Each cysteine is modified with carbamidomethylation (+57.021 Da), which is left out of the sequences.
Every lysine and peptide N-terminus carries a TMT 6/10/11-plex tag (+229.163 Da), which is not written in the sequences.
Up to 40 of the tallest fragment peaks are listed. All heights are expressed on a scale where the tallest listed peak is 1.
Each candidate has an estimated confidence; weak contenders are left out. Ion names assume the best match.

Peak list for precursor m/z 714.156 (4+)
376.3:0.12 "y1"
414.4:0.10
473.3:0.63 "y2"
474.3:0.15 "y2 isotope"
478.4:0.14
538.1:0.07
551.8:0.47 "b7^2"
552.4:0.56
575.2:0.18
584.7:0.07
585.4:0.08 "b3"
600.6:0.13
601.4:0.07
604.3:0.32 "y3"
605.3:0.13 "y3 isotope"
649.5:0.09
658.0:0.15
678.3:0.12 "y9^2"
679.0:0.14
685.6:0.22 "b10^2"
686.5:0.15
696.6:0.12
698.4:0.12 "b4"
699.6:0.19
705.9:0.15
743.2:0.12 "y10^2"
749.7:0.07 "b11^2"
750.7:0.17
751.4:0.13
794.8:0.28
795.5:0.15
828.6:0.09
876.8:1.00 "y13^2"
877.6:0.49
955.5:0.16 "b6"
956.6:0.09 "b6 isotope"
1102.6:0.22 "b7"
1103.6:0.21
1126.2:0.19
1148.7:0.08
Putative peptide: NQLIEQFPGIEPWLNQIMPK [fairly high, 90%]
Modified residues: only the fixed ones
Monoisotopic mass: 2852.5665 Da
Intensity explained: 49%
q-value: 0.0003
Protein: Malignant T-cell-amplified sequence 1 (MCTS1, Q9ULC4)
Location: 27-46
Taxon: Homo sapiens
Measured neutral mass: 2852.595 Da
Stretches of unproven order: N1-L3, E5-Q6, P8-I10, P12-I17

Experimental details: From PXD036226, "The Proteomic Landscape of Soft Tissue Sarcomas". The sample was sourced from Homo sapiens. Conditions of this sample: material: formalin-fixed paraffin-embedded tumour tissue; clinical group: soft tissue sarcoma; mixed: 10 sarcoma patient samples plus pooled reference; fraction: high-pH fraction 04. Digest: trypsin. Spectra were acquired by CID fragmentation; the instrument was Orbitrap Fusion Lumos. The fragment scans are low resolution (about ±0.5 m/z).